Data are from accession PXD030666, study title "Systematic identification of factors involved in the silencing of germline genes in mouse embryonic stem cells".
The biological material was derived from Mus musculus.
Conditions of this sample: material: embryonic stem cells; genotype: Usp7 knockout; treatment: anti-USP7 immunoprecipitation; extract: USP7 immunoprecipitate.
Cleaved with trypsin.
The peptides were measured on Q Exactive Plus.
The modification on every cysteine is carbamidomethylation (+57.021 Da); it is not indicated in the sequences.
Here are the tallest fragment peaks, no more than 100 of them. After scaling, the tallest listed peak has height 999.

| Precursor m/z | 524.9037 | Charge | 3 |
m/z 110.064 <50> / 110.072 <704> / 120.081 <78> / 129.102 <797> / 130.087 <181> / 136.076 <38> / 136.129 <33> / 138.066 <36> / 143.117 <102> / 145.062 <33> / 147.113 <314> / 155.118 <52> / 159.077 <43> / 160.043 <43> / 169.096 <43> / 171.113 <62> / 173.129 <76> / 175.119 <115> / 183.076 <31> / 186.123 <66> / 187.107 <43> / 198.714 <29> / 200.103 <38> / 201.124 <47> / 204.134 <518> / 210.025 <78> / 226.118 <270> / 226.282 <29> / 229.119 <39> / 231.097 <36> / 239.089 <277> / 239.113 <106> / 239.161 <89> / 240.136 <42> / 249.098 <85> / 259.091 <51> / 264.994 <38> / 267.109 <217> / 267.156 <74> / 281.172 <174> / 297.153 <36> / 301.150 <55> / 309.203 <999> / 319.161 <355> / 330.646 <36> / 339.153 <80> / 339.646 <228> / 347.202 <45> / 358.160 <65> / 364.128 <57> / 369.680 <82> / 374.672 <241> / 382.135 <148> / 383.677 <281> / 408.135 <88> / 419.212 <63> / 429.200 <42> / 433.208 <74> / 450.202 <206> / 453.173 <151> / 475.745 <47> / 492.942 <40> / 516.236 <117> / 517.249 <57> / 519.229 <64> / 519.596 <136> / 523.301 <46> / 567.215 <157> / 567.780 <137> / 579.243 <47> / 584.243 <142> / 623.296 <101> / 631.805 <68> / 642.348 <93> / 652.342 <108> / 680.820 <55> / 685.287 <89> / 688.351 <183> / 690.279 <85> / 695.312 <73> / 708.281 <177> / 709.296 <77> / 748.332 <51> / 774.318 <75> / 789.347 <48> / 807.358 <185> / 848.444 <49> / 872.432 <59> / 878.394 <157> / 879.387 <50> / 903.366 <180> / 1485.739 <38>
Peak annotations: {"y1 +K": 147.113, "y2 +G": 204.134, "y3 +N[Deamidated]": 319.161, "y4 +M": 450.202, "y5 +E": 579.243, "y6 +E": 708.281, "y7 +V": 807.358, "y8 +A": 878.394, "b2 +HE": 267.109, "b3 +D": 382.135, "b4 +A": 453.173, "b5 +N": 567.215, "b6 +K": 695.312, "b7^2+ +A": 383.677, "b8^2+ +V": 433.208, "b12^2+": 685.287, "y1-H2O": 129.102, "y1-NH3": 130.087, "y2-H2O": 186.123, "y2-NH3": 187.107, "y3-H2O": 301.150, "y6-H2O": 690.279, "y7-H2O": 789.347, "b2-H2O": 249.098, "b3-H2O": 364.128, "b6-H2O^2+": 339.153, "b6-NH3^2+": 339.646, "b7-H2O": 748.332, "b7-H2O^2+": 374.672, "a2": 239.113, "p-NH3^3+": 519.229, "int. AV-CO": 143.117, "int. AV": 171.113, "int. VE-CO": 201.124, "int. VE": 229.119, "int. EE-CO": 231.097, "int. EE": 259.091, "int. VEE": 358.160, "int. AVEE": 429.200, "H immonium": 110.072}
Top candidate: HEDANKAVEEMN[Deamidated]GK
Posterior probability: 99%
Mods: deamidation on N12; Precursor error: +0.4 ppm; Matched intensity: 56%; Backbone bonds with an ion: 12 of 13; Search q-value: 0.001; Protein: Polyadenylate-binding protein (Pabpc4, Q6PHQ9); Protein positions: 241-254; Organism: Mus musculus; Neutral mass: 1571.689 Da; Order not shown by the fragments: H1-E2